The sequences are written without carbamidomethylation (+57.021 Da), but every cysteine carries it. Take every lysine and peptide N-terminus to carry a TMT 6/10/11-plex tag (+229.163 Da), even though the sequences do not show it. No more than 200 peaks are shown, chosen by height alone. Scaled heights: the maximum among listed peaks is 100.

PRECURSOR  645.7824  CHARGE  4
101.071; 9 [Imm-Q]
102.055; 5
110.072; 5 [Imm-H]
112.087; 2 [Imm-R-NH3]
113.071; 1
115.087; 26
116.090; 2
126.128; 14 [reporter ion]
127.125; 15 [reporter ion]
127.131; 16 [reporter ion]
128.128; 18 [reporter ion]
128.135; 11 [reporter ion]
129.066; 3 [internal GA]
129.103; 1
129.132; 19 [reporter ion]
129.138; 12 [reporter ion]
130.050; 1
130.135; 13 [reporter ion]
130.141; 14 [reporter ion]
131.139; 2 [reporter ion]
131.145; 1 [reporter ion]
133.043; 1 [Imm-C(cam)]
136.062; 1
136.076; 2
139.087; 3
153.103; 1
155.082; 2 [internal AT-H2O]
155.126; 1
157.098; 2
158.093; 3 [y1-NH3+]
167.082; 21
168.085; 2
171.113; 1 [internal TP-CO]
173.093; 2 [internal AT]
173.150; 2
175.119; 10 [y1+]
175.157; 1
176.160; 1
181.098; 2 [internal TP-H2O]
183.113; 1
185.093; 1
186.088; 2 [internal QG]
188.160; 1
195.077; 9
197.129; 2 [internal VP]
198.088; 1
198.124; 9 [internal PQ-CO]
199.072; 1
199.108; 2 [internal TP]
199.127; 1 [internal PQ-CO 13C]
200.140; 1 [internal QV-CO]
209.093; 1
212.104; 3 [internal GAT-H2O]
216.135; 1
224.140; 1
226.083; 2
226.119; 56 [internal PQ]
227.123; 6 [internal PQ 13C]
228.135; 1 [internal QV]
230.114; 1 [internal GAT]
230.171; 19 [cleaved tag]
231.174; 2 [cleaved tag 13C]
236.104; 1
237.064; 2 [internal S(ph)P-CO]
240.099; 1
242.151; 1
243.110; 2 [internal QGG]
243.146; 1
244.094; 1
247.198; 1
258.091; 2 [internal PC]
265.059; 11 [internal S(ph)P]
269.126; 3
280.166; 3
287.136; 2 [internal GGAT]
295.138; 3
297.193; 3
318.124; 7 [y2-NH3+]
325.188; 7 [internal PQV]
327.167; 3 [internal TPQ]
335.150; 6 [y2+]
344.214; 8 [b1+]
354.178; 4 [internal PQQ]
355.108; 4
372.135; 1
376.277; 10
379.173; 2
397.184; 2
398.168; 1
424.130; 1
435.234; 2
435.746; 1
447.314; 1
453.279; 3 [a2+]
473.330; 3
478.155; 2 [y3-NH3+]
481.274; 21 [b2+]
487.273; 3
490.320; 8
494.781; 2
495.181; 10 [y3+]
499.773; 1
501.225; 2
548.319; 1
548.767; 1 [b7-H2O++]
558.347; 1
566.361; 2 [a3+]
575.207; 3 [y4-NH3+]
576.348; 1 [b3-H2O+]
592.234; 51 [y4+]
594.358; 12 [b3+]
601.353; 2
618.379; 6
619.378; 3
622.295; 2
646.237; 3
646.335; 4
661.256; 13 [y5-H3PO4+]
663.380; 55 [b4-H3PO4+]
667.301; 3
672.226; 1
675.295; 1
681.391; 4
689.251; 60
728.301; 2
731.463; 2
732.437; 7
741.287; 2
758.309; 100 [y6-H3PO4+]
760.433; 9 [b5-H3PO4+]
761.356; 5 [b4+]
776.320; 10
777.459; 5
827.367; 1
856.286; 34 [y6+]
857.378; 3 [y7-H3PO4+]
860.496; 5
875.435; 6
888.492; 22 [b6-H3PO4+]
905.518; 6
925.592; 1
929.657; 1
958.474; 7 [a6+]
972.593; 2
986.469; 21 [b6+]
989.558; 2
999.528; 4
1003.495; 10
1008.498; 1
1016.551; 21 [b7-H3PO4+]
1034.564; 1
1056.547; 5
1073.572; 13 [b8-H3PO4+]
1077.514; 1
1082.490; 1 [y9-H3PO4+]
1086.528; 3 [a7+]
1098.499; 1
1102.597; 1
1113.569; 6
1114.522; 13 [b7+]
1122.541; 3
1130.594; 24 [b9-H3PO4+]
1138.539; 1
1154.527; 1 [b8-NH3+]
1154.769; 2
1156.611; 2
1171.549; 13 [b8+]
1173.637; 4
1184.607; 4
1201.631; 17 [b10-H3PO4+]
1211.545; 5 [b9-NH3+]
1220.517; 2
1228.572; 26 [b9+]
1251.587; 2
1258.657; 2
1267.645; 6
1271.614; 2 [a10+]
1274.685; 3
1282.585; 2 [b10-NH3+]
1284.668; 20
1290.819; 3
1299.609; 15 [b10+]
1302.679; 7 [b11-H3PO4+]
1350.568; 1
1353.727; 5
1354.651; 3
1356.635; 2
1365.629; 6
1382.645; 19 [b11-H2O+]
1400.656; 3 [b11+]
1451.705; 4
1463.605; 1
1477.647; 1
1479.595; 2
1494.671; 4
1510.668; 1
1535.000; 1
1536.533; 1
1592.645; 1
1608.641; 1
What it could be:
1. NHLS(ph)PQQGGATPQVPS(ph)PCCR	very high
Elemental formula: C97[13C]4H165N32[15N]O38P2S2; Mass error: -0.4 ppm; Bond coverage: 15 of 19; From protein: Sentrin-specific protease 3 (SENP3, Q9H4L4); Protein positions: 166-185; Order taken from the database: P5-Q6, P12-V14, P15-S16

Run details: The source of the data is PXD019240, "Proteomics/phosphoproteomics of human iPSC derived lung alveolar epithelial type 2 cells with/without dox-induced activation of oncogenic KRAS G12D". The specimen is from Homo sapiens. Digestion enzyme: trypsin. The data come from Q Exactive HF-X. The peak lists were processed by MaxQuant, which moves fragments of known charge to their 1+ m/z.